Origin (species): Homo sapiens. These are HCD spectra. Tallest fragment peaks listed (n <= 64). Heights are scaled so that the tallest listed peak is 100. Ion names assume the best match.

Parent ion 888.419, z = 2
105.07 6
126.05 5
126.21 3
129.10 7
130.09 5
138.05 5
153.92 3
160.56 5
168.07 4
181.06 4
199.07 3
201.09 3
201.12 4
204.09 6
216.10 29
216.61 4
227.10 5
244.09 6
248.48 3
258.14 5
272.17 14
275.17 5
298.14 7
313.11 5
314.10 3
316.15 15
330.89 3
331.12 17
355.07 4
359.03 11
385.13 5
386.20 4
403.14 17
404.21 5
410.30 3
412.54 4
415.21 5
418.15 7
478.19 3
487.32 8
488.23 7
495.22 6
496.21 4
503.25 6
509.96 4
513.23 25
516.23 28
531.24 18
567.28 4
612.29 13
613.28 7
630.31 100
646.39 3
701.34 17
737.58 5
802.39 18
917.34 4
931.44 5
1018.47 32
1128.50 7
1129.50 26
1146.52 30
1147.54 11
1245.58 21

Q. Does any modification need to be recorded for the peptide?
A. No, none.

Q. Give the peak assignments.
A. y1-H2O at 129.10, y1-NH3 at 130.09, b2-NH3 at 199.07, int(SL) at 201.12, b2 at 216.10, int(PE) at 227.10, int(QD) at 244.09, y2-NH3 at 258.14, y2 at 275.17, int(APE) at 298.14, b3-H2O at 313.11, b3-NH3 at 314.10, int(DSL) at 316.15, b3 at 331.12, y3-H2O at 386.20, y3 at 404.21, int(DSLV) at 415.21, b4 at 418.15, a5 at 503.25, b5-H2O at 513.23, y4-NH3 at 516.23, b5 at 531.24, b6-H2O at 612.29, b6-NH3 at 613.28, b6 at 630.31, y6 at 701.34, y7 at 802.39, y8 at 931.44, y9 at 1018.47, b11-H2O at 1128.50, b11-NH3 at 1129.50, b11 at 1146.52, y11 at 1245.58

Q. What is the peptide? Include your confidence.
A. {"SQDSLVQSETAPEEQK": "99%"}

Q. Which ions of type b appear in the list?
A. b2, b3, b4, b5, b6 and b11.

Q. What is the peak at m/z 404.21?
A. m/z 404.21, ion y3, the last 3 residues (EQK), charge 1+.